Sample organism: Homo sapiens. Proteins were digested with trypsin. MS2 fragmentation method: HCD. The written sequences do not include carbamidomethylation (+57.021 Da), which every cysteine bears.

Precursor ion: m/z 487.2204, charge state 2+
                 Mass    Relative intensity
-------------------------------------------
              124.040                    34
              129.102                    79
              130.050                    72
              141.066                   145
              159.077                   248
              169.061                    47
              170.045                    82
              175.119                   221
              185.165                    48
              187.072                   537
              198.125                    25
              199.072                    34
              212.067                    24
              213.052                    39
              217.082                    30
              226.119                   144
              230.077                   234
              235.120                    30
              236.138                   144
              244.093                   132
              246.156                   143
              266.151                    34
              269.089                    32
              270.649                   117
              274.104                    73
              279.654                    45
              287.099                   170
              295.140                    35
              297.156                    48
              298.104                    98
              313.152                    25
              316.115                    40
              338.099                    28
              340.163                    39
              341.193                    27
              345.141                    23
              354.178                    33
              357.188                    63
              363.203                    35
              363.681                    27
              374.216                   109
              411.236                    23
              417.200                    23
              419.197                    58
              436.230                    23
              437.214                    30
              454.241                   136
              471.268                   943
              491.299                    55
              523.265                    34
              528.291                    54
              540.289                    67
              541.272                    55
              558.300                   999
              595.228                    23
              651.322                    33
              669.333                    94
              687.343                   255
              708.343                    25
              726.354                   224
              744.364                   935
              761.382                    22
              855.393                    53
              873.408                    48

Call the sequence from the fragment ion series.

With a charge of 2+, the precursor at m/z 487.2204 amounts to 972.426 Da as a neutral molecule.

y ions, from the C-terminus, starting at water plus a proton (19.018):
y1 175.119: +156.101 = R
y2 246.156: +71.037 = A
y3 374.216: +128.060 = Q
y4 471.268: +97.052 = P
y5 558.300: +87.032 = S
y6 687.343: +129.043 = E
y7 744.364: +57.021 = G
y8 873.408: +129.044 = E
Difference between MH+ and the last y ion: 100.03 = G with the terminal +43.01

The b ladder begins at 1.007 (a proton) and is read from the N-terminus:
b2 230.077: +229.070 = a gap (could be D + N, in either order)
b3 287.099: +57.022 = G

Matched to (+43.01)-GEGESPQAR, 972.426 Da calc.

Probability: 99%
Assigned peaks:
558.300  y5
471.268  y4
744.364  y7
187.072  int. EG
687.343  y6
159.077  int. EG-CO
230.077  b2
726.354  y7-H2O
175.119  y1
287.099  b3
226.119  int. PQ
236.138  y4++
246.156  y2
454.241  y4-NH3
270.649  y5-H2O++
374.216  y3
298.104  int. EGE-H2O
669.333  y6-H2O
274.104  int. GES
540.289  y5-H2O
357.188  y3-NH3
541.272  y5-NH3
855.393  y8-H2O
297.156  int. PQA
873.408  y8
169.061  int. EG-H2O
279.654  y5++
316.115  int. EGE
295.140  int. SPQ-H2O
199.072  int. ES-H2O
269.089  b3-H2O
217.082  int. ES
363.681  y7-H2O++
313.152  int. SPQ
198.125  int. PQ-CO
212.067  b2-H2O